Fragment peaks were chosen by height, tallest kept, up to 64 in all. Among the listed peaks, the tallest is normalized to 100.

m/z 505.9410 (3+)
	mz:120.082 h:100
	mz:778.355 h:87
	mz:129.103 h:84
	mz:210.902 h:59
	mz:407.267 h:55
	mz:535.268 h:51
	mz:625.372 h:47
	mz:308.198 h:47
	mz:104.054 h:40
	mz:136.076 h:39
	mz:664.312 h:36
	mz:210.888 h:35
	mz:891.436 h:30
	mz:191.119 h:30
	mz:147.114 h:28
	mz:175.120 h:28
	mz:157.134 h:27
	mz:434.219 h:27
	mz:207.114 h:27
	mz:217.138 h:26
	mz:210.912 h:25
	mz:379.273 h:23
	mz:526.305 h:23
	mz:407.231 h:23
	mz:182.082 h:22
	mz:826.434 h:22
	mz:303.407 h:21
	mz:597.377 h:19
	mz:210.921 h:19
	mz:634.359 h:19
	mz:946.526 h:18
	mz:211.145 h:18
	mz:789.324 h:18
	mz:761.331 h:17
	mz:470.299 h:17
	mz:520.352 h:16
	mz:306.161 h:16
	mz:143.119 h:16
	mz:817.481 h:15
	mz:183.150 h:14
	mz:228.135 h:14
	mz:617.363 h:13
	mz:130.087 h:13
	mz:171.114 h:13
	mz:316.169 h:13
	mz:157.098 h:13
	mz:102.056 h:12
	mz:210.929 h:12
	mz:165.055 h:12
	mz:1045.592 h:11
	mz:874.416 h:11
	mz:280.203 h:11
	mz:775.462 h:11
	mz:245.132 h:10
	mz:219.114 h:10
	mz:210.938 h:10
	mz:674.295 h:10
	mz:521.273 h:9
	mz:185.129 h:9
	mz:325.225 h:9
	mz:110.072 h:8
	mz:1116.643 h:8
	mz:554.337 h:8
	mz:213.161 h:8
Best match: FAPPLVINETQMR (confident, 99%)
Formula: C68H110N18O19S
Monoisotopic mass: 1514.7915 Da
Error: +6.3 ppm
Intensity explained: 46%
Bonds covered: 10 of 12
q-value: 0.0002
Source protein: Ornithine aminotransferase, mitochondrial (Oat, Q9VW26)
Position in protein: 406-418
Species: Drosophila melanogaster
Annotation:
	mz:120.082 h:100 assignment:Imm-F
	mz:778.355 h:87 assignment:y6
	mz:129.103 h:84 assignment:unassigned
	mz:210.902 h:59 assignment:unassigned
	mz:407.267 h:55 assignment:int. PPLV
	mz:535.268 h:51 assignment:y4
	mz:625.372 h:47 assignment:b6
	mz:308.198 h:47 assignment:int. PPL
	mz:104.054 h:40 assignment:Imm-M
	mz:136.076 h:39 assignment:unassigned
	mz:664.312 h:36 assignment:y5
	mz:210.888 h:35 assignment:unassigned
	mz:891.436 h:30 assignment:y7
	mz:191.119 h:30 assignment:a2
	mz:147.114 h:28 assignment:unassigned
	mz:175.120 h:28 assignment:y1
	mz:157.134 h:27 assignment:unassigned
	mz:434.219 h:27 assignment:y3
	mz:207.114 h:27 assignment:unassigned
	mz:217.138 h:26 assignment:unassigned
	mz:210.912 h:25 assignment:unassigned
	mz:379.273 h:23 assignment:unassigned
	mz:526.305 h:23 assignment:b5
	mz:407.231 h:23 assignment:unassigned
	mz:182.082 h:22 assignment:unassigned
	mz:826.434 h:22 assignment:unassigned
	mz:303.407 h:21 assignment:unassigned
	mz:597.377 h:19 assignment:a6
	mz:210.921 h:19 assignment:unassigned
	mz:634.359 h:19 assignment:unassigned
	mz:946.526 h:18 assignment:unassigned
	mz:211.145 h:18 assignment:unassigned
	mz:789.324 h:18 assignment:unassigned
	mz:761.331 h:17 assignment:y6-NH3
	mz:470.299 h:17 assignment:unassigned
	mz:520.352 h:16 assignment:int. PPLVI
	mz:306.161 h:16 assignment:y2
	mz:143.119 h:16 assignment:unassigned
	mz:817.481 h:15 assignment:unassigned
	mz:183.150 h:14 assignment:unassigned
	mz:228.135 h:14 assignment:unassigned
	mz:617.363 h:13 assignment:unassigned
	mz:130.087 h:13 assignment:unassigned
	mz:171.114 h:13 assignment:unassigned
	mz:316.169 h:13 assignment:b3
	mz:157.098 h:13 assignment:unassigned
	mz:102.056 h:12 assignment:Imm-E
	mz:210.929 h:12 assignment:unassigned
	mz:165.055 h:12 assignment:unassigned
	mz:1045.592 h:11 assignment:unassigned
	mz:874.416 h:11 assignment:y7-NH3
	mz:280.203 h:11 assignment:unassigned
	mz:775.462 h:11 assignment:unassigned
	mz:245.132 h:10 assignment:unassigned
	mz:219.114 h:10 assignment:b2
	mz:210.938 h:10 assignment:unassigned
	mz:674.295 h:10 assignment:unassigned
	mz:521.273 h:9 assignment:unassigned
	mz:185.129 h:9 assignment:unassigned
	mz:325.225 h:9 assignment:unassigned
	mz:110.072 h:8 assignment:unassigned
	mz:1116.643 h:8 assignment:unassigned
	mz:554.337 h:8 assignment:unassigned
	mz:213.161 h:8 assignment:unassigned

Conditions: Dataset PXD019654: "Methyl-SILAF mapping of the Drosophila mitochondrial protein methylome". Sample source (organism): Drosophila melanogaster. Cleaved with trypsin. Ions fragmented via HCD.